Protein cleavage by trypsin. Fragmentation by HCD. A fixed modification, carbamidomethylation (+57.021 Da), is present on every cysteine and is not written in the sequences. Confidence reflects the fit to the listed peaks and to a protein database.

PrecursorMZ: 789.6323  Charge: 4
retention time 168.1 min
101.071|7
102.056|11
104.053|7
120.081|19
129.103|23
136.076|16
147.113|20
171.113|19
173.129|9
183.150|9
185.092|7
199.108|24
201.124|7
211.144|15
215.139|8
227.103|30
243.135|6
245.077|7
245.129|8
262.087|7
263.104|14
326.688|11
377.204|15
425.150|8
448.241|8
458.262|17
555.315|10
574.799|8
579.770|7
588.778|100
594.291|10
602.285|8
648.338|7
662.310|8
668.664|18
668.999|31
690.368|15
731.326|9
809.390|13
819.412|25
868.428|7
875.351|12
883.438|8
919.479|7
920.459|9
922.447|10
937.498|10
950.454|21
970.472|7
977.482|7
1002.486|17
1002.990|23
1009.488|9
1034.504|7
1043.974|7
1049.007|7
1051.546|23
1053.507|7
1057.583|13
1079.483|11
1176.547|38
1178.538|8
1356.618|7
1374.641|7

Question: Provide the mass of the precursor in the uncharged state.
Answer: 3154.500 Da, which is the difference m/z − 1.00728 multiplied by 4.

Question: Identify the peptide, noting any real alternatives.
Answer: KLESPPPSTNPFLEDEPTPEMEELATEK
How sure: 99%
Other possibilities: none

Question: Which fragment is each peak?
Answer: 102.056 = Imm-E | 104.053 = Imm-M | 120.081 = Imm-F | 129.103 = y1-H2O | 147.113 = y1 | 171.113 = PT-CO internal | 185.092 = SP internal | 199.108 = PT internal | 215.139 = LE-CO internal | 227.103 = EP internal | 243.135 = LE internal | 245.077 = ED internal | 245.129 = PF internal | 326.688 = b6++ | 377.204 = y3 | 448.241 = y4 | 458.262 = b4 | 555.315 = b5 | 574.799 = b11++ | 579.770 = y10-H2O++ | 588.778 = y10++ | 594.291 = PPPSTN internal | 602.285 = PFLED internal | 648.338 = b12++ | 690.368 = y6 | 731.326 = PFLEDE internal | 819.412 = y7 | 937.498 = b9 | 950.454 = y8 | 1043.974 = y18-H2O++ | 1051.546 = b10 | 1176.547 = y10 | 1374.641 = y12

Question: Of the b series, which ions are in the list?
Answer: b4, b5, b6, b9, b10, b11 and b12.

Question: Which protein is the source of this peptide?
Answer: Vacuolar protein sorting-associated protein 53 homolog (VPS53, Q5VIR6), residues 374 to 401.

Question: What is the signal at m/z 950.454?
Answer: Peak m/z 950.454 -> y8: the last 8 residues (MEELATEK), charge 1+.